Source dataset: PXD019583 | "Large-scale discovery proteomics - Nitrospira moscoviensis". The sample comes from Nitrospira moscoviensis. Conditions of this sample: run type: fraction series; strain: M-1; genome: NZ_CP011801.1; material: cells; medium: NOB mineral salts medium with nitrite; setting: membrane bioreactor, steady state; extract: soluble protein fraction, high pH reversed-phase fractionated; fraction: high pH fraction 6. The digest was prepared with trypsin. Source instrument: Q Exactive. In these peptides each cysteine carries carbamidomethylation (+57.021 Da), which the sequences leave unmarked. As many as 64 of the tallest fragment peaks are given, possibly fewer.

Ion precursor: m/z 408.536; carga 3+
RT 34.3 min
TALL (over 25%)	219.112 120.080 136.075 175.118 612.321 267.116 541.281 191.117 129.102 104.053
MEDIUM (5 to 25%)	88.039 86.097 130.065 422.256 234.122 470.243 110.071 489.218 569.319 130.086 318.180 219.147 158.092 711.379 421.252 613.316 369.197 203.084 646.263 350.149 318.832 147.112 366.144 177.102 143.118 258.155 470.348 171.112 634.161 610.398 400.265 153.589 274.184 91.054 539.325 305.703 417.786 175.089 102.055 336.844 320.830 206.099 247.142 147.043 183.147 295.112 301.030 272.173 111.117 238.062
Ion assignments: 219.112 is int. AF | 120.080 is imm. F | 136.075 is imm. Y | 175.118 is y1 | 612.321 is y6 | 267.116 is a2 | 541.281 is y5 | 191.117 is int. AF-28 | 104.053 is imm. M | 470.243 is y4 | 110.071 is imm. H | 318.180 is int. AFV | 219.147 is int. FV-28 | 158.092 is y1-17 | 711.379 is y7 | 369.197 is y3 | 203.084 is int. MA | 350.149 is int. MAF | 366.144 is b3 | 143.118 is int. VA-28 | 171.112 is int. VA | 175.089 is int. MA-28 | 247.142 is int. FV | 295.112 is b2
Call: YMAFVAATGHR [near certain, 99%]
Chemical formula: C55H82N16O14S
Matched intensity: 63%
Bond coverage: 8 of 10
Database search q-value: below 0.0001
Protein match: Sulfatase-modifying factor enzyme-like domain-containing protein (NITMOv2_0136, A0A0K2G6H7)
Organism: Nitrospira moscoviensis
Measured neutral mass: 1222.586 Da
Residues whose order the peaks leave open: Y1-M2, G9-H10